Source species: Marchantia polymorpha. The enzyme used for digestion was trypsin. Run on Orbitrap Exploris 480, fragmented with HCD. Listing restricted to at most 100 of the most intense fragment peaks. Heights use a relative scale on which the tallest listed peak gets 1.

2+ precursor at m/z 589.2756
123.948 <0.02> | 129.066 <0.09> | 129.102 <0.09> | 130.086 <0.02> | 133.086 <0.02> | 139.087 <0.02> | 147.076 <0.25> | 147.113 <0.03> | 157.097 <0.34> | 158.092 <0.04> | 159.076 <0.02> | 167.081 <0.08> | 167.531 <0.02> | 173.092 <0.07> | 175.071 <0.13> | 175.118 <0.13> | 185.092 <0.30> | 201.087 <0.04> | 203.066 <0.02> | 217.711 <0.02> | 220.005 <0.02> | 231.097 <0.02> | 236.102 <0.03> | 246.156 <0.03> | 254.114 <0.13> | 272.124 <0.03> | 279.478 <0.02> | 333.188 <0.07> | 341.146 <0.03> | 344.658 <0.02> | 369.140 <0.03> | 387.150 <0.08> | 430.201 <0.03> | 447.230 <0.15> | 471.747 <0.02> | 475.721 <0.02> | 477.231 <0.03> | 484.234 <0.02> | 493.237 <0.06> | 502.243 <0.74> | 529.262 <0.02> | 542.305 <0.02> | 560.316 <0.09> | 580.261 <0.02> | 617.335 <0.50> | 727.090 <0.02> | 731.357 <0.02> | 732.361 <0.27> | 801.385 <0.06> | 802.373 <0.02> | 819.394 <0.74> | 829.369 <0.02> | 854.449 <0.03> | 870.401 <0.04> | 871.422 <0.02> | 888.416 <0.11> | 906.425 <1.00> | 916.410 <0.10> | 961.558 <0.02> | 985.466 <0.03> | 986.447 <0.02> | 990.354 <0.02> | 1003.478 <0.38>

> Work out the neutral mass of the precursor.
Applying (m/z − 1.00728) × 2 yields 1176.537 Da.

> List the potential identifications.
1) SSPSSN(+0.98)GLNSAR, near certain

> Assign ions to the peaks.
147.076: a2, 157.097: int SP-CO, 158.092: y1-NH3, 159.076: int SA, 167.081: int SP-H2O, 175.071: b2, 175.118: y1, 185.092: int SP, 203.066: int SN(+0.98), 246.156: y2, 254.114: b3-H2O, 272.124: b3, 333.188: y3, 341.146: b4-H2O, 387.150: int PSSN(+0.98), 430.201: y4-NH3, 447.230: y4, 493.237: y10-H2O(2+), 502.243: y10(2+), 542.305: y5-H2O, 560.316: y5, 617.335: y6, 732.361: y7, 801.385: y8-H2O, 802.373: y8-NH3, 819.394: y8, 888.416: y9-H2O, 906.425: y9, 985.466: y10-H2O, 986.447: y10-NH3, 1003.478: y10

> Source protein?
Ig-like domain-containing protein (MARPO_0023s0068, A0A2R6XCJ3), residues 354 to 365.

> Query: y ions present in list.
y1, y2, y3, y4, y5, y6, y7, y8, y9 and y10.

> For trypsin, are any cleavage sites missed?
No, none.